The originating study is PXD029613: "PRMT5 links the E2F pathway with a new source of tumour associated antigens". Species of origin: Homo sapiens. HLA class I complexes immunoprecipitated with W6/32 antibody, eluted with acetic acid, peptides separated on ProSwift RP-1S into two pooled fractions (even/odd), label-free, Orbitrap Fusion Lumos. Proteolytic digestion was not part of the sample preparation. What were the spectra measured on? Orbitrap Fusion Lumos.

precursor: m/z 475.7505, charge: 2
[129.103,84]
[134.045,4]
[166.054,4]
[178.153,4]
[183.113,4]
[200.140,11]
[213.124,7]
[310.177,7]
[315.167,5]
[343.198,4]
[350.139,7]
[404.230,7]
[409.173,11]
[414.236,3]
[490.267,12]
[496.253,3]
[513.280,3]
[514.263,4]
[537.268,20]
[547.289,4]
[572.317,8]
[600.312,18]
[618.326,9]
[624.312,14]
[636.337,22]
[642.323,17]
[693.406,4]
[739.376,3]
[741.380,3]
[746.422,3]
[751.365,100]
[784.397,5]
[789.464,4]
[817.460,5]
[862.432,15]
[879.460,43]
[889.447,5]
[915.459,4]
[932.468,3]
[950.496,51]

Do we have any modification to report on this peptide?
None to report.

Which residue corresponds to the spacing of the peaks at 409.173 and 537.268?
The gap amounts to 128.095; the matching residue is lysine (K) at residue mass 128.095.

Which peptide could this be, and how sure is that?
* AKDVKFGAD | 0.99

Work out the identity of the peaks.
134.045 -> y1 | 409.173 -> y4 | 537.268 -> y5 | 636.337 -> y6 | 751.365 -> y7 | 879.460 -> y8 | 200.140 -> b2 | 315.167 -> b3 | 414.236 -> b4 | 746.422 -> b7 | 817.460 -> b8 | 618.326 -> y6-H2O | 862.432 -> y8-NH3 | 183.113 -> b2-NH3 | 789.464 -> a8 | 950.496 -> prec | 343.198 -> int KDV | 404.230 -> int KFGA | 490.267 -> int DVKF

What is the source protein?
60 kDa heat shock protein, mitochondrial (HSPD1, P10809), residues 27 to 35.

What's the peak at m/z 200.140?
Identity of m/z 200.140: b2 - the first 2 residues (AK), charge 1+.